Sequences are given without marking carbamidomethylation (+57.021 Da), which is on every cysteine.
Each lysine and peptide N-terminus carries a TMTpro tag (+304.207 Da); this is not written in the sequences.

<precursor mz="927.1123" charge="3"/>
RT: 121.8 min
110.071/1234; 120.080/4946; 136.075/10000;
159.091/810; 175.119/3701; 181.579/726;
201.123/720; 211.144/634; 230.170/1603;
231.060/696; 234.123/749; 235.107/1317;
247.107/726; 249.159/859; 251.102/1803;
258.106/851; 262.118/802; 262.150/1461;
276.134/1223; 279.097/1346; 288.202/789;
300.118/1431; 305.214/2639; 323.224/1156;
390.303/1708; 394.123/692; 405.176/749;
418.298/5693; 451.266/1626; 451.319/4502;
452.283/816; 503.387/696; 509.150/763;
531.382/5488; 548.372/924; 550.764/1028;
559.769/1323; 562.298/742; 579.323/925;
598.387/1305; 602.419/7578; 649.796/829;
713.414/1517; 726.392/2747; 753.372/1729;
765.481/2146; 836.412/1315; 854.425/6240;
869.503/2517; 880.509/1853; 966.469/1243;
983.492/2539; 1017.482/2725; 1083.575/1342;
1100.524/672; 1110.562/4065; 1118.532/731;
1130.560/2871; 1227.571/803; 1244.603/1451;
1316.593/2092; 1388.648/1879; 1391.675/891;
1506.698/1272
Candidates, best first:
1. LLAYDDDYDFNFQEFQYLR: very high
Calculated monoisotopic mass: 2778.3138 Da; Precursor error: +0.5 ppm; Backbone bonds with an ion: 16 of 18; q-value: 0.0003; Protein: DBH-like monooxygenase protein 1 (Moxd1, Q9CXI3); Position in protein: 410-428; Residues whose order the peaks leave open: Q13-E14
Assignments:
110.071/1234 (unassigned); 120.080/4946 (imm F); 136.075/10000 (imm Y);
159.091/810 (unassigned); 175.119/3701 (y1); 181.579/726 (unassigned);
201.123/720 (unassigned); 211.144/634 (unassigned); 230.170/1603 (unassigned);
231.060/696 (DD internal); 234.123/749 (FN-CO internal); 235.107/1317 (AY internal);
247.107/726 (unassigned); 249.159/859 (unassigned); 251.102/1803 (YD-CO internal);
258.106/851 (QE internal); 262.118/802 (FN internal); 262.150/1461 (unassigned);
276.134/1223 (FQ internal); 279.097/1346 (YD internal); 288.202/789 (y2);
300.118/1431 (unassigned); 305.214/2639 (cleaved tag); 323.224/1156 (unassigned);
390.303/1708 (a1); 394.123/692 (YDD internal); 405.176/749 (FQE internal);
418.298/5693 (b1); 451.266/1626 (y3); 451.319/4502 (unassigned);
452.283/816 (unassigned); 503.387/696 (a2); 509.150/763 (YDDD internal);
531.382/5488 (b2); 548.372/924 (unassigned); 550.764/1028 (unassigned);
559.769/1323 (unassigned); 562.298/742 (y4-NH3); 579.323/925 (y4);
598.387/1305 (unassigned); 602.419/7578 (b3); 649.796/829 (unassigned);
713.414/1517 (unassigned); 726.392/2747 (y5); 753.372/1729 (unassigned);
765.481/2146 (b4); 836.412/1315 (unassigned); 854.425/6240 (unassigned);
869.503/2517 (unassigned); 880.509/1853 (b5); 966.469/1243 (y7-NH3);
983.492/2539 (y7); 1017.482/2725 (unassigned); 1083.575/1342 (unassigned);
1100.524/672 (unassigned); 1110.562/4065 (b7); 1118.532/731 (unassigned);
1130.560/2871 (y8); 1227.571/803 (y9-NH3); 1244.603/1451 (y9);
1316.593/2092 (unassigned); 1388.648/1879 (b9); 1391.675/891 (y10);
1506.698/1272 (y11)

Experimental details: Material from Mus musculus was analysed. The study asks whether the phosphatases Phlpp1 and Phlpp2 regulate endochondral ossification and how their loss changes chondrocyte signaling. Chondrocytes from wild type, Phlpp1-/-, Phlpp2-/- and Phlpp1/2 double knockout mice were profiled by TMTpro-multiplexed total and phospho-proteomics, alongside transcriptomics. Cell lysis in SDS/TEAB, S-trap trypsin digestion, TMTpro labelling, basic pH fractionation into 12 concatenated fractions; part analysed as total proteome, rest Fe-NTA phosphopeptide enriched; nanoLC C18 120 min gradient, Orbitrap Eclipse DDA. Conditions of this sample: material: chondrocytes; extract: total protein (unenriched); fraction: 02. Digest: trypsin.